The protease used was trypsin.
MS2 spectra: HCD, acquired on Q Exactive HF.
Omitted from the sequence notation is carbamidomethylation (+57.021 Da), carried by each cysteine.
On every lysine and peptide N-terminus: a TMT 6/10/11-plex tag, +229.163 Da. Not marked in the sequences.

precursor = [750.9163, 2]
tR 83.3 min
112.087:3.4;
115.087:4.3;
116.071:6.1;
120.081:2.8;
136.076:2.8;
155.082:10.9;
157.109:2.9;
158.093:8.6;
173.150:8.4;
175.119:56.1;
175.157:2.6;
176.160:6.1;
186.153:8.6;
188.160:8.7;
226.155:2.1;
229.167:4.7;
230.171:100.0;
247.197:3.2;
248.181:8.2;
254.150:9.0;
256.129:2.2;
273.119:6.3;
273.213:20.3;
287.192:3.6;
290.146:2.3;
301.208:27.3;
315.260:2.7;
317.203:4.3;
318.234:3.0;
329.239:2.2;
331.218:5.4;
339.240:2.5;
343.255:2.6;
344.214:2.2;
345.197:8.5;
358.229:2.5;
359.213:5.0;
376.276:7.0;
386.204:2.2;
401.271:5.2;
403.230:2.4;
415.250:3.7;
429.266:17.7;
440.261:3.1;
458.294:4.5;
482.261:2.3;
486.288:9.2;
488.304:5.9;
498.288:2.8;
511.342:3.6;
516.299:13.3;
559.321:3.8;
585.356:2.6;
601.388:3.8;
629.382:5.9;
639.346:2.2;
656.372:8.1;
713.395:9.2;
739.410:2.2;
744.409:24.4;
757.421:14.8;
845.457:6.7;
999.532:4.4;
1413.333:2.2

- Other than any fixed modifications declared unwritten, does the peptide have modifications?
  Nope.

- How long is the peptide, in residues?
  The peptide has 12 residues.

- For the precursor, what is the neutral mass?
  M = (m/z − 1.00728) × 2 = 1499.818 Da.

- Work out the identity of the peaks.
  112.087: immonium R-NH3; 155.082: int(PG); 157.109: y1-H2O; 158.093: y1-NH3; 175.119: y1; 230.171: intact tag; 254.150: int(PGV); 256.129: int(TPG); 273.119: y2-NH3; 273.213: a1; 290.146: y2; 301.208: b1; 386.204: y3-NH3; 401.271: a2; 403.230: y3; 429.266: b2; 482.261: int(PGVID); 488.304: a3; 498.288: b3-H2O; 516.299: b3; 559.321: y5; 601.388: a4; 629.382: b4; 639.346: y6-NH3; 656.372: y6; 739.410: y7-H2O; 744.409: b5; 757.421: y7; 845.457: b6; 999.532: b8

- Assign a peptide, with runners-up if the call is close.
  1. AQSIDTPGVIDR, confident

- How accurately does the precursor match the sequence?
  The error is +2.3 ppm relative to the theoretical m/z of 750.9146.

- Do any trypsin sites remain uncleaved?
  None were missed.

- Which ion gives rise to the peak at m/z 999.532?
  Peak at m/z 999.532, assigned b8: the first 8 residues (AQSIDTPG), charge 1+.

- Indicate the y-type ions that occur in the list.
  y1, y2, y3, y5, y6 and y7.